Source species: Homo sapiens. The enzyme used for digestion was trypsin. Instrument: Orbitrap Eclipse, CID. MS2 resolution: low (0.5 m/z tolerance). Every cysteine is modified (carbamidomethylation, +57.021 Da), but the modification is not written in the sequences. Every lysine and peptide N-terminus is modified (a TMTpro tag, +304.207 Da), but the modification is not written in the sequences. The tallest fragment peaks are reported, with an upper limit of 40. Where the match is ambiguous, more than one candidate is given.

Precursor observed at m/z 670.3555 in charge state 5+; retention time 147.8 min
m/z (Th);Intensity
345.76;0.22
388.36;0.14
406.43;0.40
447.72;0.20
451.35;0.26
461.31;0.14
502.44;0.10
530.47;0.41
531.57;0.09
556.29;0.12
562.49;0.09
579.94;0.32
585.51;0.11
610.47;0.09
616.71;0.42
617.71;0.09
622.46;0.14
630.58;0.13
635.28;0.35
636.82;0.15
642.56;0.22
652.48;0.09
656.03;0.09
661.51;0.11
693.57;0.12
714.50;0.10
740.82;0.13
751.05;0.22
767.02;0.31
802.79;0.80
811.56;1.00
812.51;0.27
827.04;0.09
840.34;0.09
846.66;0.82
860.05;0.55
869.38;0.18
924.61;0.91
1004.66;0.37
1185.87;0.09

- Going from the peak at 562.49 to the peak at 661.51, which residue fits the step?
  Subtraction gives 99.02, which matches the residue mass of valine (V) (99.07).

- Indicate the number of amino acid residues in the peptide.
  Number of residues: 23.

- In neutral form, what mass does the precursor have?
  3346.741 Da, where the mass equals 5 times (m/z − 1.00728).

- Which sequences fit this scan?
  AWVWNTHADFADECPKPELLAIR
Match confidence: 99%

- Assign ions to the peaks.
    585.51 y(5)
  714.50 y(6) +E
  811.56 y(7) +P
  406.43 y(7)²⁺
  622.46 y(8)²⁺ +K
  751.05 y(10)²⁺ +CP
  562.49 b(2) +AW
  661.51 b(3) +V
  767.02 b(10)²⁺
  802.79 b(11)²⁺ +A
  860.05 b(12)²⁺ +D
  924.61 b(13)²⁺ +E
  1004.66 b(14)²⁺ +C
  846.66 b(16)³⁺ +PK
  693.57 b(9)²⁺ or y(15)³⁺
  812.51 y(7) 13C